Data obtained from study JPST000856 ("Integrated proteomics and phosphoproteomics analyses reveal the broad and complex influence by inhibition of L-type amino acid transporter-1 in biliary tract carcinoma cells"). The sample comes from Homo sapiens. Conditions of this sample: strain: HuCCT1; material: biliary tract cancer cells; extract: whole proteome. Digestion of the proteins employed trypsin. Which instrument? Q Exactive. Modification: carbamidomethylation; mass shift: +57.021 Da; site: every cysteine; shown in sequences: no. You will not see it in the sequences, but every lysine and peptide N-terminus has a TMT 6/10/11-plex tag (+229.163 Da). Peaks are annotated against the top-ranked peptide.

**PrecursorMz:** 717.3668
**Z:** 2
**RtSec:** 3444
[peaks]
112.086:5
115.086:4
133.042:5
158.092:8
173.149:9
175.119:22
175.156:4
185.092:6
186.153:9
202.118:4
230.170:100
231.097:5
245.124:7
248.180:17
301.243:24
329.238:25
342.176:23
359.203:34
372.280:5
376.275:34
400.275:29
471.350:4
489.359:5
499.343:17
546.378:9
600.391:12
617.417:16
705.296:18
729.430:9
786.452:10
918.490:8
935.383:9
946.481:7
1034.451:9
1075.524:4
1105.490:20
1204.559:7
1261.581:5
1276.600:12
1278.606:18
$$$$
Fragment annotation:
175.12,y1
359.20,y3
705.30,y6
935.38,y8
1034.45,y9
1105.49,y10
329.24,b1
400.28,b2
499.34,b3
600.39,b4
729.43,b5
786.45,b6
946.48,b7
1075.52,b8
158.09,y1-NH3
245.12,y2-NH3
342.18,y3-NH3
301.24,a1
372.28,a2
471.35,a3
918.49,a7
185.09,internal PS
231.10,internal TE
112.09,imm(R-NH3)
133.04,imm(C(cam))
230.17,cleaved tag
Proposed peptide: VAVTEGCQ(deam)PSR
Estimated probability: 0.99
Modified residues: deamidation on Q8; Theoretical neutral mass: 1432.7183 Da; Share of listed intensity explained: 73%; Bonds covered: 9 of 10; Organism: Homo sapiens; Observed mass: 1432.719 Da